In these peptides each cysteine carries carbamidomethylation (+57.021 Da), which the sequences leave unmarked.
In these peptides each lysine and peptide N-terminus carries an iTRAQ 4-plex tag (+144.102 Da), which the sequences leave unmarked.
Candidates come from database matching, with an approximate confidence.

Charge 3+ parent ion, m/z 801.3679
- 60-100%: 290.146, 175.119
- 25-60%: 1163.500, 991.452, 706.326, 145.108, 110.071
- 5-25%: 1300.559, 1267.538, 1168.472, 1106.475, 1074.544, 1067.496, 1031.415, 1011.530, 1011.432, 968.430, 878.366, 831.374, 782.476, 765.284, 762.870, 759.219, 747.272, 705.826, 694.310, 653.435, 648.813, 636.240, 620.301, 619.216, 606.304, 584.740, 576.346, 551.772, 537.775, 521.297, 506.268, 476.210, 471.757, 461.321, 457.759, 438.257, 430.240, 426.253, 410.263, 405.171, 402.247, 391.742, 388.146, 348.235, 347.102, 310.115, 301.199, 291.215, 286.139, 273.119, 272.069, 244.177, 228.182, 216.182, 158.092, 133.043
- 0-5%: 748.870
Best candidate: VHKECCHGDLLECADDR (99%)
Mods: only the fixed ones
Molecular formula: C91[13C]6H156N30[15N]2O33S3
Monoisotopic mass: 2401.0817 Da
Precursor error: +0.1 ppm
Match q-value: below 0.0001
Protein match: Albumin (ALB, P02769)
Residues: 264-280
Organism: Bos taurus
Precursor neutral mass: 2401.082 Da
Fragment annotation: {"110.071": "Imm-H", "133.043": "Imm-C(cam)", "145.108": "tag ion", "158.092": "y1-NH3", "175.119": "y1", "216.182": "a1", "244.177": "b1", "273.119": "y2-NH3", "286.139": "int(GDL)", "290.146": "y2", "310.115": "int(HGD)", "347.102": "int(CAD)", "388.146": "y3-NH3", "391.742": "b4^2", "402.247": "int(KE)", "405.171": "y3", "410.263": "int(HK)", "471.757": "b5^2", "476.210": "y4", "551.772": "b6^2", "619.216": "y5-NH3", "620.301": "b7^2", "636.240": "y5", "648.813": "b8^2", "653.435": "b3", "706.326": "b9^2", "747.272": "y6-H2O", "762.870": "b10^2", "765.284": "y6", "782.476": "b4", "878.366": "y7", "991.452": "y8", "1011.432": "y15^2", "1106.475": "y9", "1163.500": "y10", "1300.559": "y11"}

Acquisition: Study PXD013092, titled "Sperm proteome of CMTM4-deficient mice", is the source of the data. Sample: Mus musculus. Experimental condition: material: sperm; itraq mix: Cmtm4 knockout and wild type. Protein digestion was performed with trypsin. MS/MS acquired on Q Exactive.